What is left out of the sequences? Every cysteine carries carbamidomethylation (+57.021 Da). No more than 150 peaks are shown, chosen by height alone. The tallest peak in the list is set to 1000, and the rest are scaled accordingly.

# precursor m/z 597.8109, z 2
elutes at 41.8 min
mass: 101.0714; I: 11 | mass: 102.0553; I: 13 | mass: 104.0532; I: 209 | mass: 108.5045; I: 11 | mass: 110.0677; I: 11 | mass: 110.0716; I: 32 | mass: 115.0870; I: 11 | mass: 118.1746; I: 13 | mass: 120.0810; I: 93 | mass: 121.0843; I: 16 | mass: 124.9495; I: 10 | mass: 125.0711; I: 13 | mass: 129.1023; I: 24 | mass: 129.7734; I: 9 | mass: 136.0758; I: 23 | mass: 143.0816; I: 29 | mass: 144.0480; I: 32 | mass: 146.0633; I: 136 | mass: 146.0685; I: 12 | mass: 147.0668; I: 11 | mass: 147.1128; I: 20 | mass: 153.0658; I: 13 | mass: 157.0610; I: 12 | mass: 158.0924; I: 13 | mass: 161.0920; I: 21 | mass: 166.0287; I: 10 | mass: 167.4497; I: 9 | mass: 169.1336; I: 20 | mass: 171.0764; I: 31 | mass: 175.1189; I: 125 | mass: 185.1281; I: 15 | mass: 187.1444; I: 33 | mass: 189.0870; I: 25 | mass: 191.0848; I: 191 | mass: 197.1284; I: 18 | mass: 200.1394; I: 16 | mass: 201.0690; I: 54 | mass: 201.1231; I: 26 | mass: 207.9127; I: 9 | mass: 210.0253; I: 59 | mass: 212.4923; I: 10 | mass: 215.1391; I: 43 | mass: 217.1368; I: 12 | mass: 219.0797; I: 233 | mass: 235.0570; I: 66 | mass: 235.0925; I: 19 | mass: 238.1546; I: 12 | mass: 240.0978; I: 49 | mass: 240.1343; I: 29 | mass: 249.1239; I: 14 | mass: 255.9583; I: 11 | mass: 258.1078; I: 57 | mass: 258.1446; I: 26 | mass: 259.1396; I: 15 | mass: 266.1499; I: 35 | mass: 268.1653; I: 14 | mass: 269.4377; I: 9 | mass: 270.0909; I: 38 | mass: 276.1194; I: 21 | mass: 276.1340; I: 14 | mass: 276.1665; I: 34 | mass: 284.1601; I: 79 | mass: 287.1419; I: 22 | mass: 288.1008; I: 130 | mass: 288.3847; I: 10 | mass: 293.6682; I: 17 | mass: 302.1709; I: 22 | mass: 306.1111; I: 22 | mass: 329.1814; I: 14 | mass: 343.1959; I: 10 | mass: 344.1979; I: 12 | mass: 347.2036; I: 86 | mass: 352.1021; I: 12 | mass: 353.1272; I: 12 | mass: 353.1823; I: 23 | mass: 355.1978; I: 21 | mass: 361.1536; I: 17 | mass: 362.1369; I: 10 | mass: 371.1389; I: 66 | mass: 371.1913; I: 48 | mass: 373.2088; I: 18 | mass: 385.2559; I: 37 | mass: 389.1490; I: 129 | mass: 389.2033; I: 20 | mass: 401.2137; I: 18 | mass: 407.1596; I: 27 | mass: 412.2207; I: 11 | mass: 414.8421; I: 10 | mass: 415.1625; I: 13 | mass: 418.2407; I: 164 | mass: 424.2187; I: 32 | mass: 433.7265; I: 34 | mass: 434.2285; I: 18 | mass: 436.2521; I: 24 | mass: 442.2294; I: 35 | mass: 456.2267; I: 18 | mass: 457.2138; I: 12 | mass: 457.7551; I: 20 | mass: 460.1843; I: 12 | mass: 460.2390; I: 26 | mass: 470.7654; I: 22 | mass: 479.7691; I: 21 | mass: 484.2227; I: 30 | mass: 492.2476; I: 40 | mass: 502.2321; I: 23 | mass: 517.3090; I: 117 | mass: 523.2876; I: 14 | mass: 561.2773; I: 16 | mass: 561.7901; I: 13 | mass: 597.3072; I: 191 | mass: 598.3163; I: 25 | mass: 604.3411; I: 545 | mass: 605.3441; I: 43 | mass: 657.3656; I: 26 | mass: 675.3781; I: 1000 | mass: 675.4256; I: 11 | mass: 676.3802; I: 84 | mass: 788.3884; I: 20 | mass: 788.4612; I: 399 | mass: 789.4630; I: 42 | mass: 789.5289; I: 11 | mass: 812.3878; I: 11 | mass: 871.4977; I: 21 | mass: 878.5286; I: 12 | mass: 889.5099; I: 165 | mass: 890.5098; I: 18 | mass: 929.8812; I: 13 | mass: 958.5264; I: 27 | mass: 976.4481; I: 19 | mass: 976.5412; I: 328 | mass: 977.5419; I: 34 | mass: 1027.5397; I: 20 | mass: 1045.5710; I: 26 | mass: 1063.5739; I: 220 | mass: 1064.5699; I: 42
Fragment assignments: 175.1189 (y1 +R); 276.1665 (y2 +T); 347.2036 (y3 +A); 418.2407 (y4 +A); 517.3090 (y5 +V); 604.3411 (y6 +S); 675.3781 (y7 +A); 788.4612 (y8 +L); 889.5099 (y9 +T); 976.5412 (y10 +S); 1063.5739 (y11 +S); 219.0797 (b2 +MS); 306.1111 (b3 +S); 407.1596 (b4 +T); 158.0924 (y1-NH3); 259.1396 (y2-NH3); 401.2137 (y4-NH3); 293.6682 (y6-H2O²⁺); 657.3656 (y7-H2O); 871.4977 (y9-H2O); 436.2521 (y9-H2O²⁺); 958.5264 (y10-H2O); 479.7691 (y10-H2O²⁺); 1045.5710 (y11-H2O); 523.2876 (y11-H2O²⁺); 201.0690 (b2-H2O); 288.1008 (b3-H2O); 389.1490 (b4-H2O); 502.2321 (b5-H2O); 191.0848 (a2); 115.0870 (internal-AA-CO); 143.0816 (internal-AA); 161.0920 (internal-ST-CO); 171.0764 (internal-ST-H2O); 185.1281 (internal-LA); 187.1444 (internal-TL-CO); 189.0870 (internal-ST); 197.1284 (internal-TL-H2O); 215.1391 (internal-TL); 240.1343 (internal-ASV-H2O); 258.1078 (internal-SST-H2O); 258.1446 (internal-ASV); 276.1194 (internal-SST); 284.1601 (internal-STL-H2O); 302.1709 (internal-STL); 329.1814 (internal-ASVA); 343.1959 (internal-VAAT); 373.2088 (internal-STLA); 389.2033 (internal-SSTL); 104.0532 (immonium M); 605.3441 (y6 13C); 676.3802 (y7 13C); 789.4630 (y8 13C); 890.5098 (y9 13C); 977.5419 (y10 13C); 1064.5699 (y11 13C)
Best candidate: MSSTLASVAATR
Estimated probability: 99%
Modifications: none; Error: -0.1 ppm; Explained intensity: 73%; Source protein: Cytochrome b-c1 complex subunit 1, mitochondrial (UQCRC1, A0A4X1T0P2); Residues: 378-389; Species: Sus scrofa; Neutral mass: 1193.607 Da; Peptide ends: one end was not made by the enzyme; Order taken from the database: none

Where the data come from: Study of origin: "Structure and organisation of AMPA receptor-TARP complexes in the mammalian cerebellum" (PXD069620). The sample material stems from Sus scrofa domesticus. Sample details: material: cerebellar synaptosome AMPA receptor complexes; treatment: GluA4 nanobody (Nb74) pull-down. Cleavage enzyme: trypsin. Which instrument and fragmentation? Q Exactive Plus and HCD.